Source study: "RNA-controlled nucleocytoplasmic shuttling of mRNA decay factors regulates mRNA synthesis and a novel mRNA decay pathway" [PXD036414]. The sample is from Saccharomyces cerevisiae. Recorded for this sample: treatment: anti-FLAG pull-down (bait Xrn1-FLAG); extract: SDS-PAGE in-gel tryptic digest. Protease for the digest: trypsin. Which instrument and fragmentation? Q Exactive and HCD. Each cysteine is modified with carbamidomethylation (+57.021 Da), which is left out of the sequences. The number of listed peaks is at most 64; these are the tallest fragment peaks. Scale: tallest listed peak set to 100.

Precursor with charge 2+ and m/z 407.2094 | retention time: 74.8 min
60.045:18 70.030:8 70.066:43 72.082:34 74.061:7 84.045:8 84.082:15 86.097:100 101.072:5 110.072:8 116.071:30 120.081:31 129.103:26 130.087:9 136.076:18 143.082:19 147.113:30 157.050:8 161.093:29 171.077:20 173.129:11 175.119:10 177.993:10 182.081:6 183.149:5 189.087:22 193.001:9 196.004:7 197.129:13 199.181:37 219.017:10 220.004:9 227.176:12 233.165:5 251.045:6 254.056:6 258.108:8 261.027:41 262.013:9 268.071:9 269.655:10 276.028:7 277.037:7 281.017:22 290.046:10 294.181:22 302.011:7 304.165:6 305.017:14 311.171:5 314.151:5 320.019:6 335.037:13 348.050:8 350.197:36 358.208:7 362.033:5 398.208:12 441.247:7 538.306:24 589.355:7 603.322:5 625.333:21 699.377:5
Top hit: STSPFFK
P(correct): 90%
Modifications: none
Elemental formula: C39H56N8O11
Precursor error: -3.2 ppm
Cleavages seen: 5 of 6
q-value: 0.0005
Protein: Tricalbin-2 (TCB2, P48231)
Species: Saccharomyces cerevisiae
Order taken from the database: S1-T2
Labelled peaks: 60.045 a1; 70.066 Imm-P; 74.061 Imm-T; 84.082 Imm-K-NH3; 120.081 Imm-F; 129.103 y1-H2O; 130.087 y1-NH3; 147.113 y1; 161.093 a2; 171.077 b2-H2O; 189.087 b2; 258.108 b3-H2O; 269.655 y4 2+; 294.181 y2; 304.165 y5-H2O 2+; 398.208 precursor-H2O 2+; 441.247 y3; 538.306 y4; 625.333 y5